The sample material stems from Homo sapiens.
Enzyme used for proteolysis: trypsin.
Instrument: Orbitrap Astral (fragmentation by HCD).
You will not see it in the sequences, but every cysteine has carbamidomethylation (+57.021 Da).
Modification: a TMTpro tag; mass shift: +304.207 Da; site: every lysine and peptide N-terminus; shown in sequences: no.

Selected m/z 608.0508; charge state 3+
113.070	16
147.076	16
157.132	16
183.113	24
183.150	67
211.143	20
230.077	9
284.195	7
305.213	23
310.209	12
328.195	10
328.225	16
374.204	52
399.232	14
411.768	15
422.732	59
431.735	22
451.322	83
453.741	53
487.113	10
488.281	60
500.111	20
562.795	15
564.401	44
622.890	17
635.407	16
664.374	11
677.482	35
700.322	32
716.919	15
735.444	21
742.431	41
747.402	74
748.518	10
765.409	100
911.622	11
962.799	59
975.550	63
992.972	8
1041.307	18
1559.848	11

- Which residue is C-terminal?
  K = lysine.

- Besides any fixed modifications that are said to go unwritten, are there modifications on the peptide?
  Modifications to report: none.

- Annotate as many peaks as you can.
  {"451.322": "y1", "564.401": "y2", "677.482": "y3", "748.518": "y4", "664.374": "b3", "765.409": "b4", "975.550": "b6", "747.402": "b4-H2O", "284.195": "internal-LVA", "310.209": "internal-PLV", "305.213": "whole tag"}

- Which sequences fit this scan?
  1. DIMTPLVALLK, secure, 99%